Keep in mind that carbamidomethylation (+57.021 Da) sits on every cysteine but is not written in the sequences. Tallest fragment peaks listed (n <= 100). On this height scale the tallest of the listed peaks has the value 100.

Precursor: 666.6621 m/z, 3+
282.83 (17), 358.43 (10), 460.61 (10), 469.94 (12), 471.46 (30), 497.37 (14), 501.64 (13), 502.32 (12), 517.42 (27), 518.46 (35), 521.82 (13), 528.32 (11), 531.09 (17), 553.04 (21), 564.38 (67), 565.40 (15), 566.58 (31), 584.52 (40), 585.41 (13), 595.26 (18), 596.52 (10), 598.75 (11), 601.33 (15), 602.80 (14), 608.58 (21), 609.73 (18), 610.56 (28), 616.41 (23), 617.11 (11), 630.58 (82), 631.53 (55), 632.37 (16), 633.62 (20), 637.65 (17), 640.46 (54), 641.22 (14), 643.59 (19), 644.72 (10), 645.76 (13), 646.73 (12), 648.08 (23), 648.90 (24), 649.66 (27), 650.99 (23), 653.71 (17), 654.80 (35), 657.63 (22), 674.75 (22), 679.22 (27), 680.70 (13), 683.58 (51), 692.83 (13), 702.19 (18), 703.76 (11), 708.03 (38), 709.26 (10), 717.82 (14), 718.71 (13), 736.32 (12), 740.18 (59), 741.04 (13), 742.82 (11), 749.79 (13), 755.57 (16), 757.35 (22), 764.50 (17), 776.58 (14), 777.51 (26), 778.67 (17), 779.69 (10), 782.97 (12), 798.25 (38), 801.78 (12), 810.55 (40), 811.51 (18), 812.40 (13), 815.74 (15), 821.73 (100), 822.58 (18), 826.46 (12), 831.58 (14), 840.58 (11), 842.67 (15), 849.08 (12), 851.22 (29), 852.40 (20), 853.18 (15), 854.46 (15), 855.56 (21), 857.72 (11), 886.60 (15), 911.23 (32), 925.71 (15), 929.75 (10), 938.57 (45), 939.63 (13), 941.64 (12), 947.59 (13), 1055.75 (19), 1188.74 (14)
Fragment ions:
564.38  y4
938.57  y7
810.55  y6
584.52  b5
708.03  y11^2
471.46  b4
643.59  y10^2
811.51  y6 iso1
531.09  b9^2
764.50  y12^2
565.40  y4 iso1
886.60  y14^2
1188.74  b10
947.59  b8
939.63  y7 iso1
585.41  b5 iso1
358.43  b3
Match: LLMLIEM[Oxidation]SLQMDPEYR
Confidence: 0.99
Modified residues: oxidation on M7; Molecular formula: C87H144N20O27S3; Calculated monoisotopic mass: 1996.9672 Da; Precursor error: -1.4 ppm

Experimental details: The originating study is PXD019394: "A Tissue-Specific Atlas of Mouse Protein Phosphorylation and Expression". This one is from Mus musculus. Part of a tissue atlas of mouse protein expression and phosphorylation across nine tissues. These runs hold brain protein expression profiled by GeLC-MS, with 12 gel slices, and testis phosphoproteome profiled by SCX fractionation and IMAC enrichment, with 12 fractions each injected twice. Sample details: run type: fraction series; material: brain; extract: whole proteome, in-gel tryptic digest; fraction: 6. The proteins were cleaved with trypsin. For these measurements the instrument was LTQ Orbitrap and fragmentation was done by CID. Expect fragment mass errors of up to 0.5 m/z.